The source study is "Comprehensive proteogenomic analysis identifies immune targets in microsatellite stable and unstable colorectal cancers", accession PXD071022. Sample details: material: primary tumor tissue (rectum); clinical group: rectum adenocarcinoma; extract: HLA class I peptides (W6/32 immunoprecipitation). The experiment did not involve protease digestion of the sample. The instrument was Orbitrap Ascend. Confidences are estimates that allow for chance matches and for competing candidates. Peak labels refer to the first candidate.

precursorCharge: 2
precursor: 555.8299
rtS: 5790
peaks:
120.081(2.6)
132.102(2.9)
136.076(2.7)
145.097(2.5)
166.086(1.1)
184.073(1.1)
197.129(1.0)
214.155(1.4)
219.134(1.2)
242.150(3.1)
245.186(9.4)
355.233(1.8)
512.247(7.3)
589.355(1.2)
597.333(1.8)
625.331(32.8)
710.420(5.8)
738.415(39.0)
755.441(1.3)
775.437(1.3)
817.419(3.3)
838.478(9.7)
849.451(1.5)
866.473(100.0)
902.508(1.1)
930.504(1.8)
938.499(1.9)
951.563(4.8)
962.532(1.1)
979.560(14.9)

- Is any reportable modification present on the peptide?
  No, there is none to report.

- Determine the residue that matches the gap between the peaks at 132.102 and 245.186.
  The gap equals 113.084 and corresponds to leucine or isoleucine (L/I), which has a residue mass of 113.084.

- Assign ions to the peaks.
  y1 +L = 132.102, y2 +I = 245.186, b4 = 512.247, b5 +I = 625.331, b6 +I = 738.415, b7 +Q = 866.473, b8 +I = 979.560, y3-H2O = 355.233, b7-NH3 = 849.451, b8-NH3 = 962.532, a5 = 597.333, a6 = 710.420, a7 = 838.478, a8 = 951.563, internal IQ-CO = 214.155, internal IQ = 242.150

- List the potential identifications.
  - RPEEIIQIL	high, 99%

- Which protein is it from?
  MAGUK p55 subfamily member 7 (MPP7, Q5T2T1), residues 197 to 205.

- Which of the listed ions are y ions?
  y1 and y2.